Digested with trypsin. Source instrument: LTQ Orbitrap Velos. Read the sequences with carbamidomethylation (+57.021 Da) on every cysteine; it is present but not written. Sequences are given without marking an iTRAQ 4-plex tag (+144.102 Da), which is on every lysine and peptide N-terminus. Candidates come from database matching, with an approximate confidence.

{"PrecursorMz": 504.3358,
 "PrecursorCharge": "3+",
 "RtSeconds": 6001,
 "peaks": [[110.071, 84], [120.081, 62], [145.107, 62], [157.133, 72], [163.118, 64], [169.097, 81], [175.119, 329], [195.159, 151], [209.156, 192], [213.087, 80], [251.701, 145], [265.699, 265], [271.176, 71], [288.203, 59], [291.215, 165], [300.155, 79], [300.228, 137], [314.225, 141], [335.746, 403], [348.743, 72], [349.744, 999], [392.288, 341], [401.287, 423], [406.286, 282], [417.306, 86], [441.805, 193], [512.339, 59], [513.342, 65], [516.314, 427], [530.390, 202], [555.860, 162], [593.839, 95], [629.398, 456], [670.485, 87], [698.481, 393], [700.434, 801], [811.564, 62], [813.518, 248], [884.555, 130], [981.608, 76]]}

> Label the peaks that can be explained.
- 175.119: y1 +R
- 288.203: y2 +L
- 401.287: y3 +L
- 516.314: y4 +D
- 629.398: y5 +L
- 700.434: y6 +A
- 813.518: y7 +I
- 884.555: y8 +A
- 981.608: y9 +P
- 417.306: b1 +K
- 209.156: b1(2+)
- 530.390: b2 +L
- 265.699: b2(2+)
- 314.225: b3(2+) +P
- 698.481: b4 +A
- 349.744: b4(2+)
- 811.564: b5 +I
- 406.286: b5(2+)
- 441.805: b6(2+) +A
- 555.860: b8(2+) +LD
- 271.176: y2-NH3
- 670.485: a4
- 169.097: int PA
- 300.155: int ALD
- 145.107: whole tag

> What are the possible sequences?
KLPAIALDLLR
Conf.: 99%